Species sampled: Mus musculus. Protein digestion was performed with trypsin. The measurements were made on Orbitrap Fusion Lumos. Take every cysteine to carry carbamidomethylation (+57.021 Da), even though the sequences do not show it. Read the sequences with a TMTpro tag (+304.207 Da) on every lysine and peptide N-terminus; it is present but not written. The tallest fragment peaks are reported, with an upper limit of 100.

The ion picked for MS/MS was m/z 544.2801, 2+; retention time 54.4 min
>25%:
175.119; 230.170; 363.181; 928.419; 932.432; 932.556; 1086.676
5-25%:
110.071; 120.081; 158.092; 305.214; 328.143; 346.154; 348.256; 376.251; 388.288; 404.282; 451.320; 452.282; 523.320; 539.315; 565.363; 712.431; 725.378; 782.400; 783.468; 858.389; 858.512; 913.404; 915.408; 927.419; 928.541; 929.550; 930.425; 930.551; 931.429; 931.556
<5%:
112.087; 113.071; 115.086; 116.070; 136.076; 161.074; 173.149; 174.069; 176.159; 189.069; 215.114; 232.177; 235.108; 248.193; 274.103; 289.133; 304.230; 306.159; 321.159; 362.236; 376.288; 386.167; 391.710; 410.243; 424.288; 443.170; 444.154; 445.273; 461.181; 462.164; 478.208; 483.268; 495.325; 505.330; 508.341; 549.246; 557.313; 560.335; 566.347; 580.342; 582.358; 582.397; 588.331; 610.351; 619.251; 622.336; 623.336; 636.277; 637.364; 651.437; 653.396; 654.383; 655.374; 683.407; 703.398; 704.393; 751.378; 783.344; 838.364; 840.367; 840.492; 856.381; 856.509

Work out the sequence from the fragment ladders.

From precursor m/z 544.2801 and charge 2+, the neutral mass comes to 1086.546 Da.

In the y series, reading runs from the C-terminus and begins at water plus a proton (19.018):
y1 175.119: +156.101 = R
y2 306.159: +131.040 = M
y3 363.181: +57.022 = G
y4 478.208: +115.027 = D
y5 549.246: +71.038 = A
y6 636.277: +87.031 = S
The last y ion falls 451.28 short of MH+, which corresponds to F with the terminal +304.21

b ladder from the N-terminus, baseline proton = 1.007:
b1 452.282: +451.275 = F with the terminal +304.21
b2 539.315: +87.033 = S
b3 610.351: +71.036 = A
b4 725.378: +115.027 = D
b5 782.400: +57.022 = G
Last b ion to whole peptide (MH+, less water): 287.14 = a gap (could be M + R, or T + W, in either order)

FSADGMR matches; calculated mass 1086.545 Da.

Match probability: 0.99
Peak annotations:
112.087 → R-NH3 immonium
120.081 → F immonium
158.092 → y1-NH3+
175.119 → y1+
274.103 → int(SAD)
289.133 → y2-NH3+
305.214 → cleaved tag
306.159 → y2+
346.154 → y3-NH3+
363.181 → y3+
424.288 → a1+
452.282 → b1+
461.181 → y4-NH3+
478.208 → y4+
539.315 → b2+
549.246 → y5+
582.358 → a3+
610.351 → b3+
619.251 → y6-NH3+
636.277 → y6+
725.378 → b4+
782.400 → b5+